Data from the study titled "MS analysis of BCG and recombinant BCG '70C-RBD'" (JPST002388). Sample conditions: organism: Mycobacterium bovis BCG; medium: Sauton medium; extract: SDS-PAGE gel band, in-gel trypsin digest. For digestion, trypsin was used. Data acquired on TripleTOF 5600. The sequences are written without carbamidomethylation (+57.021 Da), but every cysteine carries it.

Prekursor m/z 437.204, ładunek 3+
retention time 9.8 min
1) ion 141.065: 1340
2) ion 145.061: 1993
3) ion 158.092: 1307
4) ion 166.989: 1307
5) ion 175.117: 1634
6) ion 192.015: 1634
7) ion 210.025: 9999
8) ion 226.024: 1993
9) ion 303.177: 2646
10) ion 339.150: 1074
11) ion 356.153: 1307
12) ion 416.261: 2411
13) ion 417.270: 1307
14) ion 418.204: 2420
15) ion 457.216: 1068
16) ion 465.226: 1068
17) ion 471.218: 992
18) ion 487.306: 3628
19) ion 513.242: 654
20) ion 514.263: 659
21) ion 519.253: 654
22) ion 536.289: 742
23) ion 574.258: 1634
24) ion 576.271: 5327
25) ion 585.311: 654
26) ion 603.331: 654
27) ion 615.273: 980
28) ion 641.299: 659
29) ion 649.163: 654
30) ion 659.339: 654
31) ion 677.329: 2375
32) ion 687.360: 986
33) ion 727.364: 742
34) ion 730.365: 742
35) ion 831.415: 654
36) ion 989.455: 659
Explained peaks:
175.12 y1+ +R
303.18 y3+ +AG
418.20 y4+ +D
519.25 y5+ +T
576.27 y6+ +G
677.33 y7+ +T
145.06 b2+ +SG
158.09 y1-NH3+
615.27 b8-H2O+
First choice: SGASGTTATGTDAGR (high)
Formula: C49H84N18O24; Calculated monoisotopic mass: 1308.5906 Da; Share of listed intensity explained: 33%; Backbone bonds with an ion: 7 of 14